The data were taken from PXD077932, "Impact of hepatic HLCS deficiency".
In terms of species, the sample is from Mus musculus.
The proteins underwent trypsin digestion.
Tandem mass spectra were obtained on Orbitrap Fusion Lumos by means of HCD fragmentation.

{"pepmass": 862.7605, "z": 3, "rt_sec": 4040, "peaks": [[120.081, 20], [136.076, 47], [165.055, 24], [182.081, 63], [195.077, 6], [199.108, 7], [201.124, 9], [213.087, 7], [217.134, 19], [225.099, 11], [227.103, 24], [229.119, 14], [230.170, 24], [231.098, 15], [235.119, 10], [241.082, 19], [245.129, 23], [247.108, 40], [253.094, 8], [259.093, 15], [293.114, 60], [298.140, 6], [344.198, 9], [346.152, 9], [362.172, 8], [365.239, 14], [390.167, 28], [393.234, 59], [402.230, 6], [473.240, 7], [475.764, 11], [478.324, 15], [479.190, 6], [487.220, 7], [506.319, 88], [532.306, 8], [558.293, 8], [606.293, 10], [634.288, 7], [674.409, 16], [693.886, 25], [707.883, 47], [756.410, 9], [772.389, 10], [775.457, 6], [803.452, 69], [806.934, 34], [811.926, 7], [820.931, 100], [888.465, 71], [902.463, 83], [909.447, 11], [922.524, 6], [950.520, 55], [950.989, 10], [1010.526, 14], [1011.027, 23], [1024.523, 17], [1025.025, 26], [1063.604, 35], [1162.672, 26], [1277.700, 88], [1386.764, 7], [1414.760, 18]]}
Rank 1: [TMT6plex]-YLPAEFLVDHPEYPFVEEY
How sure: almost certain
Could also be: none
Formula: C123[13C]4H173N22[15N]O35
Monoisotopic mass: 2585.2569 Da
Intensity explained: 80%
From protein: Aldo-keto reductase family 1 member C13 (Akr1c13, Q8VC28)
Location: 305-323
Protein's organism: Mus musculus
Observed mass: 2585.260 Da
Residues whose order the peaks leave open: P3-A4, V16-E18
Matched peaks: y1 at 182.081 | b1 at 393.234 | b2 at 506.319 | b4 at 674.409 | b5 at 803.452 | b6 at 950.520 | b7 at 1063.604 | b8 at 1162.672 | b9 at 1277.700 | b10 at 1414.760 | b10++ at 707.883 | b11++ at 756.410 | b12++ at 820.931 | b13++ at 902.463 | b14++ at 950.989 | b15++ at 1024.523 | y2-H2O at 293.114 | b12-H2O++ at 811.926 | a1 at 365.239 | a2 at 478.324 | a5 at 775.457 | a6 at 922.524 | a10 at 1386.764 | internal PE-CO at 199.108 | internal VE-CO at 201.124 | internal PF-CO at 217.134 | internal DH-CO at 225.099 | internal PE at 227.103 | internal VE at 229.119 | internal EE-CO at 231.098 | internal HP at 235.119 | internal EE-H2O at 241.082 | internal PF at 245.129 | internal DH at 253.094 | internal EE at 259.093 | internal PAE at 298.140 | internal PFV at 344.198 | internal PEY at 390.167 | internal PFVE at 473.240 | internal DHPE at 479.190 | internal PEYP at 487.220 | internal PAEFL at 558.293 | internal PEYPF at 634.288 | imm. F at 120.081 | imm. Y at 136.076 | cleaved tag at 230.170 | b15++ M+1 at 1025.025